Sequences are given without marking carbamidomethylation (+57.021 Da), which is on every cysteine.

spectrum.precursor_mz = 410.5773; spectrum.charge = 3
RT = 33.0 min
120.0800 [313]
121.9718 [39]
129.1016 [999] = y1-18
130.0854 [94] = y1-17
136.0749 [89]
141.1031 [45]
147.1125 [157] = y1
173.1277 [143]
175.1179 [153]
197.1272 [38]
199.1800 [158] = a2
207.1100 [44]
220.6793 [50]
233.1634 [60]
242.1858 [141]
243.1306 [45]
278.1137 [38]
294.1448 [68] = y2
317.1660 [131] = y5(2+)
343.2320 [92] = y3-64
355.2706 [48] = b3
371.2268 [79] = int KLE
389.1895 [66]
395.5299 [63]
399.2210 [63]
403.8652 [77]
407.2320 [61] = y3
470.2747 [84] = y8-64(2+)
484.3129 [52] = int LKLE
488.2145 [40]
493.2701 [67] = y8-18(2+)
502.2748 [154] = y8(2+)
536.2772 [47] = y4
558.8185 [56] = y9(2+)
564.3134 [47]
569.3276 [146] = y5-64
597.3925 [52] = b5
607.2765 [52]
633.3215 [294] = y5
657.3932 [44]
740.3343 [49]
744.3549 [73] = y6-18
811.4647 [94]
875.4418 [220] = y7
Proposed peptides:
  ILKLEPELM[Oxidation]K	firm, 99%
Chemical formula: C56H100N12O16S | Precursor error: -0.0 ppm | Backbone bonds with an ion: 8 of 9 | Protein: Cyclin-H (cyh-1, A0A7R9SUL6) | Order taken from the database: L4-E5

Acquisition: Taxon: Caenorhabditis elegans. Sample details: material: embryos; treatment: heat stress (26 °C); extract: GFP-Trap immunoprecipitation. The protein sample was treated with trypsin for digestion. The spectra come from Orbitrap Exploris 480, and fragmentation was by HCD.